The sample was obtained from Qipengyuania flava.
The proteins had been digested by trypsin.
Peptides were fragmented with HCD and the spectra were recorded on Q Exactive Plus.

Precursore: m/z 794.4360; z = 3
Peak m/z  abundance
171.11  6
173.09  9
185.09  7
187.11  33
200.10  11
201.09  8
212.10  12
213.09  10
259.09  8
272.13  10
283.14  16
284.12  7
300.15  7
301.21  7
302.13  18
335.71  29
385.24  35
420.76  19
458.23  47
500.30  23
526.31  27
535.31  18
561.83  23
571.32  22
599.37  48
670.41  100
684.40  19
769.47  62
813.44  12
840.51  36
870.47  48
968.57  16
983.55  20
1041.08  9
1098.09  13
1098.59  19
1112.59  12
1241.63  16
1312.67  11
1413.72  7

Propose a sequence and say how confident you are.
[TMT6plex]-AAGAVAVAQTAEELGELIRDPA, probability 99%

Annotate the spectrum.
mz,ion
187.11,y2 +PA
302.13,y3 +D
458.23,y4 +R
571.32,y5 +I
684.40,y6 +L
813.44,y7 +E
870.47,y8 +G
983.55,y9 +L
1112.59,y10 +E
1241.63,y11 +E
1312.67,y12 +A
1413.72,y13 +T
301.21,b1 +[TMT6plex]-A
500.30,b4 +AGA
599.37,b5 +V
670.41,b6 +A
769.47,b7 +V
840.51,b8 +A
968.57,b9 +Q
1098.09,b20^2
284.12,y3-H2O
171.11,internal AV
173.09,internal TA
185.09,internal DP-CO
200.10,internal AQ
201.09,internal AE
213.09,internal DP
259.09,internal EE
272.13,internal RD
300.15,internal ELG
1098.59,b20^2 M+1

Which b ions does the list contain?
b1, b4, b5, b6, b7, b8, b9 and b20.

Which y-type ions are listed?
y2, y3, y4, y5, y6, y7, y8, y9, y10, y11, y12 and y13.

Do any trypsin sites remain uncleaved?
1 missed, following R19.